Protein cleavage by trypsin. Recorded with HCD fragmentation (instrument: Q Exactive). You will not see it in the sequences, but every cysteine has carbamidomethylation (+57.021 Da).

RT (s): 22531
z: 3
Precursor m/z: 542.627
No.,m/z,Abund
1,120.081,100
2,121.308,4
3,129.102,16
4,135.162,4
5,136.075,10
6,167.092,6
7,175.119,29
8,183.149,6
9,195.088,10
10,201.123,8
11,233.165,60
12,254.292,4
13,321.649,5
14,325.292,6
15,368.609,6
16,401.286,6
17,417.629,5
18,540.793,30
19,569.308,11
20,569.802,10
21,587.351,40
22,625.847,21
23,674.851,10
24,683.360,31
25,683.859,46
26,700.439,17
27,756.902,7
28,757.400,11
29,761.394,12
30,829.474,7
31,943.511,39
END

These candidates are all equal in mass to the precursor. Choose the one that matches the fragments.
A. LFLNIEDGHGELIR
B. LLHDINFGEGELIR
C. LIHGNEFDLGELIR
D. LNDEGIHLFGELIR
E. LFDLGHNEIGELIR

Choose E, LFDLGHNEIGELIR. For the b and y ions, the match counts are 6 for A, 4 for B, 5 for C, 4 for D and 11 for E.

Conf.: very strong
Explained peaks: 120.081: imm. F; 167.092: GH-CO internal; 175.119: y1; 195.088: GH internal; 233.165: a2; 401.286: y3; 540.793: y9^2; 569.308: y10^2; 587.351: y5; 625.847: y11^2; 674.851: y12-NH3^2; 683.360: b6; 700.439: y6; 756.902: y13^2; 757.400: y13^2 iso1; 829.474: y7; 943.511: y8